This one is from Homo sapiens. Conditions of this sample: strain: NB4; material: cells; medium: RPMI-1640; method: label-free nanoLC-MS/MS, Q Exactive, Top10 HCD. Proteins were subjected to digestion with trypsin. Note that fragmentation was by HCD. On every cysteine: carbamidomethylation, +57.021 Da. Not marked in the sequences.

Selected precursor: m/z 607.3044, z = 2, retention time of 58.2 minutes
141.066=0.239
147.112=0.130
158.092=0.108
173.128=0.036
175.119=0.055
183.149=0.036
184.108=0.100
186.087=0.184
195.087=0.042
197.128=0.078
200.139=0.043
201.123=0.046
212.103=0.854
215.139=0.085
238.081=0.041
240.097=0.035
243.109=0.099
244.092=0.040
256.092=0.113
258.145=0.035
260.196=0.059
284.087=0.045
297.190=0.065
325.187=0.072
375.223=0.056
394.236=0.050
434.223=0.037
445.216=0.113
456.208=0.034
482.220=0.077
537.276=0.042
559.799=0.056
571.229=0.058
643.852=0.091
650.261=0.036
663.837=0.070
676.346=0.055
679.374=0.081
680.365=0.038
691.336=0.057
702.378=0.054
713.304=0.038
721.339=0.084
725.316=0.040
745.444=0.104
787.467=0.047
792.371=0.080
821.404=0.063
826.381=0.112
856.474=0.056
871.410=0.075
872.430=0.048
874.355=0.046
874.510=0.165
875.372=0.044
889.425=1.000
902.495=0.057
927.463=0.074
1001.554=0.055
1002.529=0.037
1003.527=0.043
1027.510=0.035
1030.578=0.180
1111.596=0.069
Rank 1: [Carbamyl]-PALPAGTEDTAK, very high
Modifications: carbamylation on the N-terminus; Molecular formula: C51H84N14O20; Theoretical neutral mass: 1212.5986 Da; Matched intensity: 49%; Backbone bonds with an ion: 7 of 11; Protein match: Gelsolin (GSN, P06396); Protein's organism: Homo sapiens; Residues whose order the peaks leave open: G6-E8, D9-A11
Annotation: b1+ (141.07), y1+ (147.11), a2+ (184.11), y2-H2O+ (200.14), y2-NH3+ (201.12), b2+ (212.10), a3+ (297.19), b3+ (325.19), y4+ (434.22), y9++ (445.22), internal PAGTE (456.21), y11++ (537.28), y7+ (721.34), y8+ (792.37), y9-H2O+ (871.41), y9+ (889.43)